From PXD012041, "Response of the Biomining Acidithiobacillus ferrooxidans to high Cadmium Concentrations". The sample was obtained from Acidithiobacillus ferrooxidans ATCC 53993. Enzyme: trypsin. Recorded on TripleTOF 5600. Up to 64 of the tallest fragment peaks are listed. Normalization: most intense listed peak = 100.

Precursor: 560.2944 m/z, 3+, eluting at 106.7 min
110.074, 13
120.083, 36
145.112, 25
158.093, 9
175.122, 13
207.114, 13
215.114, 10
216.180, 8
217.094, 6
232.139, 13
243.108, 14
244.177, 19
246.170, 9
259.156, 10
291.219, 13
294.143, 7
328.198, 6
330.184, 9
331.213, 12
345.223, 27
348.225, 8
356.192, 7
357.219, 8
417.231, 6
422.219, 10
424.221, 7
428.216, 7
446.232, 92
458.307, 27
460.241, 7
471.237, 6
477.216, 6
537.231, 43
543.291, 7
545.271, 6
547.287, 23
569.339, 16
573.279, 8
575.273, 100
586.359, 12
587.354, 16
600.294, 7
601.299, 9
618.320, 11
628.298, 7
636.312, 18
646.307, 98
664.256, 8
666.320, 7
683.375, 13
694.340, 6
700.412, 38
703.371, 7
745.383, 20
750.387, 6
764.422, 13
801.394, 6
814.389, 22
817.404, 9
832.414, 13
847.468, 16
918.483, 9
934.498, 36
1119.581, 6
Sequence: [iTRAQ4plex]-VSDEAVSFNQLIGR [0.99]
PTMs: an iTRAQ 4-plex tag on the N-terminus; Chemical formula: C70[13C]3H119N20[15N]O24; Calculated mass: 1677.8808 Da; Precursor mass error: -11.5 ppm; Taxon: Acidithiobacillus ferrooxidans; Measured neutral mass: 1677.861 Da; Order not shown by the fragments: none
Interpreted peaks:
ion	m/z
b4	575.273
b5	646.307
b3	446.232
y6	700.412
imm. F	120.083
y8	934.498
y3	345.223
y4	458.307
b7-H2O	814.389
b6	745.383
b1	244.177
y7	847.468
y5-NH3	569.339
internal NQ	243.108
y2	232.139
y6-NH3	683.375
y1	175.122
b7	832.414
y5	586.359
b2	331.213
a5	618.320
y2-NH3	215.114
y1-NH3	158.093
a1	216.180
y12-NH3++	666.320
internal NQL	356.192
b5-H2O	628.298
b3-H2O	428.216
y3-NH3	328.198